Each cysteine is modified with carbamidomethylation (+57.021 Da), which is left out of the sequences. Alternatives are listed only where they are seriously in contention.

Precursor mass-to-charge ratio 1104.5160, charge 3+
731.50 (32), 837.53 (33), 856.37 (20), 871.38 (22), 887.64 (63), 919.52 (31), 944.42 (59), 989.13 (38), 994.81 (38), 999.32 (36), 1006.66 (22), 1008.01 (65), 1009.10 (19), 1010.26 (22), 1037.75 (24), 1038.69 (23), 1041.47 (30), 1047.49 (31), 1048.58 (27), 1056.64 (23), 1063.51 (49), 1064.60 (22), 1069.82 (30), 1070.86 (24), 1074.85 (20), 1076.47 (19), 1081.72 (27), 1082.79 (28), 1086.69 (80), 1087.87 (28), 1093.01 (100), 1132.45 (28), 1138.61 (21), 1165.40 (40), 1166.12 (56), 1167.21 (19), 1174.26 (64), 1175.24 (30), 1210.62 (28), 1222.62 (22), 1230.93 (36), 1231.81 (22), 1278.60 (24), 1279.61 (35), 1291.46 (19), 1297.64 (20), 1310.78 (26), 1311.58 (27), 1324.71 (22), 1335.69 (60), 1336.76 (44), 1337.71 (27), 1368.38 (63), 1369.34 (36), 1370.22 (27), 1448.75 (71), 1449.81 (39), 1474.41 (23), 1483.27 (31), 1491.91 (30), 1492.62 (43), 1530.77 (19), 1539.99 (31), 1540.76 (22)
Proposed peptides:
* EAESCDCLQGFQLTHSLGGGTGSGMGTLLISK (prob. 0.85)
Modifications: only the fixed ones
Formula: C137H223N39O50S3
Monoisotopic mass: 3310.5268 Da
Mass error: -0.2 ppm
Share of listed intensity explained: 47%
Bond coverage: 18 of 31
Identified fragments: 731.50: y7, 887.64: y19^2+, 919.52: y9, 944.42: y20^2+, 989.13: b17^2+, 1006.66: y10, 1008.01: y21^2+, 1063.51: y11, 1064.60: y11 13C, 1074.85: b20^2+, 1081.72: y22^2+, 1132.45: b10-H2O, 1174.26: y24^2+, 1230.93: y25^2+, 1278.60: y14, 1291.46: b25^2+, 1297.64: b11, 1310.78: y26^2+ or b26-H2O^2+, 1335.69: y15, 1336.76: y15 13C, 1368.38: y27^2+, 1448.75: y16, 1449.81: y16 13C, 1483.27: b29^2+, 1491.91: y29^2+, 1530.77: b30-H2O^2+, 1539.99: b30^2+

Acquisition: The sample comes from Magallana gigas. Experimental condition: material: gill mitochondria; extract: phosphoprotein-enriched mitochondrial proteins. The proteins were cleaved with trypsin. The fragment scans are low resolution (about ±0.5 m/z).